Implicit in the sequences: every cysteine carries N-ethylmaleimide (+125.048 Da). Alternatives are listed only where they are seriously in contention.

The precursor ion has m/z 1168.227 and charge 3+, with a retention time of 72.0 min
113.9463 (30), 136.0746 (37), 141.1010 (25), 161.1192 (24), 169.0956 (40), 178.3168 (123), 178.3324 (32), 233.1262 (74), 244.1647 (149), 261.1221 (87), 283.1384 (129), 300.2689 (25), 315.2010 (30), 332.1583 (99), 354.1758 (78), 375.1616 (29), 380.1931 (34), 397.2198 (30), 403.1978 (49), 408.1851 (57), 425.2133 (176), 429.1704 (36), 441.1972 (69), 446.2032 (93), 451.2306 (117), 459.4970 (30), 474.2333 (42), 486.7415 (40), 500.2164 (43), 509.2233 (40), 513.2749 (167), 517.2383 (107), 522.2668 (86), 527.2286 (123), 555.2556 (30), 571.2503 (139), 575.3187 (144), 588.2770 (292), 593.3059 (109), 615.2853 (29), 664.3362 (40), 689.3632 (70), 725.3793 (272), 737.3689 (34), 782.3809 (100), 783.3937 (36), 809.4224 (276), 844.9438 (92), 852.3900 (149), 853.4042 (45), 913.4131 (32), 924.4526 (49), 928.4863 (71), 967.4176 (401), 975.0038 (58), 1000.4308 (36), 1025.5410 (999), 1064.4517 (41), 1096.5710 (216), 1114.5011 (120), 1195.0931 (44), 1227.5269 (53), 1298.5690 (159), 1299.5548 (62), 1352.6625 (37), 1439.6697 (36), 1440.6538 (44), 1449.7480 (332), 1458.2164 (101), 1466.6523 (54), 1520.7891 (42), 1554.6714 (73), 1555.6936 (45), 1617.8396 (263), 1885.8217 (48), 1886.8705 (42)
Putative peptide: NPYAAAPPMSNPLDDPYAPAPGQAAPPAANPYAPK
P(correct): 0.99
PTMs: none | Molecular formula: C159H232N40O48S | Share of listed intensity explained: 74% | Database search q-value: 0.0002 | Observed mass: 3501.659 Da | Order not fixed by the main ion series: N1-Y3, S10-N11, P12-D14, P16-Y17, P21-A24, P27-A29, P31-Y32, P34-K35
What each peak is:
136.0746	imm. Y
141.1010	int(AP-CO)
169.0956	int(AP)
233.1262	int(PY-CO)
244.1647	y2
261.1221	int(PY)
283.1384	int(PGQ)
315.2010	y3
332.1583	int(PYA)
354.1758	int(APGQ)
375.1616	b3
403.1978	int(PYAA)
425.2133	int(PGQAA)
429.1704	b4-NH3
441.1972	int(PLDD)
446.2032	b4
451.2306	int(PAPGQ)
474.2333	int(PYAAA)
500.2164	b5-NH3
513.2749	y10²⁺
517.2383	b5
522.2668	int(PAPGQA)
527.2286	int(PPMSN)
571.2503	b6-NH3
575.3187	y5
588.2770	b6
689.3632	y6
725.3793	y15²⁺
782.3809	b8
809.4224	y17²⁺
844.9438	y18²⁺
913.4131	b9
928.4863	y9
975.0038	y20²⁺
1025.5410	y10
1096.5710	y11
1114.5011	b11
1195.0931	y24²⁺
1439.6697	b14
1449.7480	y15
1458.2164	y29²⁺
1520.7891	y16
1554.6714	b15
1617.8396	y17
1885.8217	b18

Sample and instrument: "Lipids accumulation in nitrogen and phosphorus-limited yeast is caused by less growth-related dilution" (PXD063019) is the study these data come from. The study's record names Yarrowia lipolytica and Rhodotorula toruloides. The protein sample was treated with trypsin for digestion. The technique used to fragment the peptides was HCD.